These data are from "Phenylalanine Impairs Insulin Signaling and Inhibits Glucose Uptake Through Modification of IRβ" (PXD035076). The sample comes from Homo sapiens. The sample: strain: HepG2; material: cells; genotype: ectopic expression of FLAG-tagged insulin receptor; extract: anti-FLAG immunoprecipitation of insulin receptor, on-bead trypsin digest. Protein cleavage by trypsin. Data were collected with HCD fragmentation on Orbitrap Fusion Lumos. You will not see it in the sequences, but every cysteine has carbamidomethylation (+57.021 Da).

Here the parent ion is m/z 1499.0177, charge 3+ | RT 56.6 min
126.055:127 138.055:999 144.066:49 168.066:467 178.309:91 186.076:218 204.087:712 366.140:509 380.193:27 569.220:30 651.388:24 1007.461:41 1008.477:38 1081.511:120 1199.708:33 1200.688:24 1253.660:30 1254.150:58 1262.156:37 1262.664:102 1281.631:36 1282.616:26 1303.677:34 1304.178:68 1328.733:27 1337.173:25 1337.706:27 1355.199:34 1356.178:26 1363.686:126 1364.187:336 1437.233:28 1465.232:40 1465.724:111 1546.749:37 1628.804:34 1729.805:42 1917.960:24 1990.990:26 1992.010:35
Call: LHELENCSVIEGHLQILLMFK with an N-glycan of about 1972 Da, composition not settled
Conf.: fairly confident, 90%
Alternative assignments: none
Measured neutral mass: 4494.031 Da
Identified fragments: 138.055 HexNAc fragment, 144.066 HexNAc fragment, 168.066 HexNAc-2H2O, 186.076 HexNAc-H2O, 204.087 HexNAc, 366.140 HexHexNAc, 380.193 b3, 651.388 y5, 1199.708 y10, 1262.156 Y0++, 1262.664 Y0++ 13C, 1328.733 y11, 1363.686 Y1++, 1364.187 Y1++ 13C, 1465.232 Y2++, 1465.724 Y2++ 13C